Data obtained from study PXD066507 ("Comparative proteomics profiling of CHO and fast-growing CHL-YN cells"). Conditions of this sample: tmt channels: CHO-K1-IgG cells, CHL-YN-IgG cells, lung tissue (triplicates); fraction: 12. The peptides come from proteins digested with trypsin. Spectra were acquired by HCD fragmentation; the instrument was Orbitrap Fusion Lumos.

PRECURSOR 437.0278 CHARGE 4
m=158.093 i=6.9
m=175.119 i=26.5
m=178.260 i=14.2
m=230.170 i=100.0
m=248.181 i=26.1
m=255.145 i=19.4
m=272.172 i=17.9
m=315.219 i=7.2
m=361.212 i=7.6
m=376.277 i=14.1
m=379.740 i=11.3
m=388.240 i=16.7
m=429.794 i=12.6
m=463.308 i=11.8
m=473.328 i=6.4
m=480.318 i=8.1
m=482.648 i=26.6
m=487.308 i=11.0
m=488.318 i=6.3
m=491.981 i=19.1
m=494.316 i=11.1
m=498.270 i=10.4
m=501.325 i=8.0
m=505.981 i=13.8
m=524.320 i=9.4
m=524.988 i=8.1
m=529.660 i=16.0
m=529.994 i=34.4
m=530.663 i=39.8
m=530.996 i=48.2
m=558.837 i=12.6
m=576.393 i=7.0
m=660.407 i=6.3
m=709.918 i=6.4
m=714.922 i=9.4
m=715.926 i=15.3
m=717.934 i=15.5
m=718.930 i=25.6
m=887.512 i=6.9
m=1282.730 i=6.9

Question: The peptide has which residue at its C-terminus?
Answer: R, arginine.

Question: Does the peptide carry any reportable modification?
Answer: Yes, the peptide carries a TMT 6/10/11-plex tag on the N-terminus, a TMT 6/10/11-plex tag on K4 and a TMT 6/10/11-plex tag on K7.

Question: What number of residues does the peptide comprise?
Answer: Its length is 9 residues.

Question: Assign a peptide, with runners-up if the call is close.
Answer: [+229.1629]-TGIK[+229.1629]EEK[+229.1629]PR, probability 0.99

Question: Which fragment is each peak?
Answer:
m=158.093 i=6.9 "y1-NH3"
m=175.119 i=26.5 "y1"
m=178.260 i=14.2 "unknown"
m=230.170 i=100.0 "tag ion"
m=248.181 i=26.1 "unknown"
m=255.145 i=19.4 "y2-NH3"
m=272.172 i=17.9 "y2"
m=315.219 i=7.2 "y3 2+"
m=361.212 i=7.6 "unknown"
m=376.277 i=14.1 "unknown"
m=379.740 i=11.3 "y4 2+"
m=388.240 i=16.7 "b2"
m=429.794 i=12.6 "b4 2+"
m=463.308 i=11.8 "unknown"
m=473.328 i=6.4 "a3"
m=480.318 i=8.1 "unknown"
m=482.648 i=26.6 "unknown"
m=487.308 i=11.0 "unknown"
m=488.318 i=6.3 "unknown"
m=491.981 i=19.1 "b7 3+"
m=494.316 i=11.1 "b5 2+"
m=498.270 i=10.4 "unknown"
m=501.325 i=8.0 "b3"
m=505.981 i=13.8 "unknown"
m=524.320 i=9.4 "unknown"
m=524.988 i=8.1 "unknown"
m=529.660 i=16.0 "unknown"
m=529.994 i=34.4 "unknown"
m=530.663 i=39.8 "unknown"
m=530.996 i=48.2 "unknown"
m=558.837 i=12.6 "b6 2+"
m=576.393 i=7.0 "unknown"
m=660.407 i=6.3 "unknown"
m=709.918 i=6.4 "unknown"
m=714.922 i=9.4 "unknown"
m=715.926 i=15.3 "unknown"
m=717.934 i=15.5 "unknown"
m=718.930 i=25.6 "unknown"
m=887.512 i=6.9 "y5"
m=1282.730 i=6.9 "unknown"

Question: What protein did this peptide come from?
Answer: Nuclear speckle splicing regulatory protein 1 (Nsrp1, A0A9J7GC38), residues 207 to 215; it is shared, with other genes numbering 1.

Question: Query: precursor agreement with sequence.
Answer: Calculated m/z: 437.0277; error: +0.3 ppm.

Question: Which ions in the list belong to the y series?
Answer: y1, y2, y3, y4 and y5.